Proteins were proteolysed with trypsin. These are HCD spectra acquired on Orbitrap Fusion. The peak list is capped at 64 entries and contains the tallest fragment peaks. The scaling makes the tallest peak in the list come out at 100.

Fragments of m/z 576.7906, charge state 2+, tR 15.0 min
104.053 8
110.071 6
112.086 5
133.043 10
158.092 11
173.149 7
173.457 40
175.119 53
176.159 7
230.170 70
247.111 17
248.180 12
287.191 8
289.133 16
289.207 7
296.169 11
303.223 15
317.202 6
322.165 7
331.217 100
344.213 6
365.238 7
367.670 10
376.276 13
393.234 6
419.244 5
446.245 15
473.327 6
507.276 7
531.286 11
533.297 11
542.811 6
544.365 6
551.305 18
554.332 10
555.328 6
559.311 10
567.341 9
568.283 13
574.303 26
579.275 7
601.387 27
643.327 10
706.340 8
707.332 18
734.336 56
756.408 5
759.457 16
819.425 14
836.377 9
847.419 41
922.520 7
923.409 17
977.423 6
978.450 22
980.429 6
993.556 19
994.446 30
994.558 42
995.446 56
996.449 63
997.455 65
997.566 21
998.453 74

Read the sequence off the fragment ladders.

For precursor m/z 576.7906 and charge 2+: neutral mass 1151.567 Da.

Here is the y series, read from the C-terminus and starting from water plus a proton (19.018):
y1 175.119: +156.101 = R
y3 419.244: +244.125 = a gap, perhaps F + P, or L/I + M
y4 579.275: +160.031 = C(+57.02)
y5 707.332: +128.057 = Q
y6 836.377: +129.045 = tentatively E
MH+ exceeds the last y ion by 316.20, corresponding to S with the terminal +229.16

Start at 1.007 (a proton) and follow the b series from the N-terminus:
b1 317.202: +316.195 = S with the terminal +229.16
b2 446.245: +129.043 = tentatively E
b3 574.303: +128.058 = Q
b4 734.336: +160.033 = C(+57.02)
b5 847.419: +113.083 = L/I
b6 978.450: +131.031 = M
MH+ - H2O - last b ion: 156.11 = R

That gives [TMT6plex]-S[129.043]QC[Carbamidomethyl]LMR; these steps do not settle the rest. I and L are not distinguished.

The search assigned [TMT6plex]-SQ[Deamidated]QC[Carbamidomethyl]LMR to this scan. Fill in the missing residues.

129.043 = Q[Deamidated] (calculated 129.043)
Peptide mass: 1151.563 Da (calculated).

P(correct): 0.99
Peak assignments: {"104.05": "M immonium", "112.09": "R-NH3 immonium", "133.04": "C(cam) immonium", "158.09": "y1-NH3", "175.12": "y1", "230.17": "cleaved tag", "289.13": "y2-NH3", "289.21": "a1", "317.20": "b1", "419.24": "y3", "446.25": "b2", "574.30": "b3", "579.28": "y4", "706.34": "a4", "707.33": "y5", "734.34": "b4", "819.43": "a5", "836.38": "y6", "847.42": "b5", "978.45": "b6"}